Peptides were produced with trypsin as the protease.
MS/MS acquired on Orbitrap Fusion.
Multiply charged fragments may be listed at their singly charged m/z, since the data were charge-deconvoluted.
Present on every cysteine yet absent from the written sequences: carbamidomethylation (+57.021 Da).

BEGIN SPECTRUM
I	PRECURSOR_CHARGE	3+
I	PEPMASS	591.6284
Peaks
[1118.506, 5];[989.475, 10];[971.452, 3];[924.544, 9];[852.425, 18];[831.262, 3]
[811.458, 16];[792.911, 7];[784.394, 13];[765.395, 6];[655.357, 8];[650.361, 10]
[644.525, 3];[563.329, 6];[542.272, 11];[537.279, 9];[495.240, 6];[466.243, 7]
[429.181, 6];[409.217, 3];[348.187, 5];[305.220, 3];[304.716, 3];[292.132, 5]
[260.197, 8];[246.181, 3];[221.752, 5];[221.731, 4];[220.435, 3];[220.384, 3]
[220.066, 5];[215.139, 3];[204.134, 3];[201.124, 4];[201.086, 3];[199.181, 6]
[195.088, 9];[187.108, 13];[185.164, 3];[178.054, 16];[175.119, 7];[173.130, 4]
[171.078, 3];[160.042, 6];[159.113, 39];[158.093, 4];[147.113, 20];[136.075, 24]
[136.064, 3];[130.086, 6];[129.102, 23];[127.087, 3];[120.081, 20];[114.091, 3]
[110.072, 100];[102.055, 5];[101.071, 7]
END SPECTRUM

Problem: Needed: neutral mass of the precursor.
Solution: Computed: 1771.863 Da. Method: (m/z − 1.00728) × 3.

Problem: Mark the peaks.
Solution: 110.072 [immonium H], 136.075 [immonium Y], 120.081 [immonium F], 852.425 [y8], 784.394 [b7], 542.272 [b5], 650.361 [y6], 989.475 [y9], 195.088 [b2], 537.279 [y5], 655.357 [b6], 466.243 [y4], 175.119 [y1], 765.395 [y7], 429.181 [b4], 495.240 [y9²⁺], 1118.506 [y10], 102.055 [immonium E], 158.093 [y1-NH3], 409.217 [y3], 971.452 [y9-H2O]

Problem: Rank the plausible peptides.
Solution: HGAYLIEHSDLAGFSR
How sure: 0.99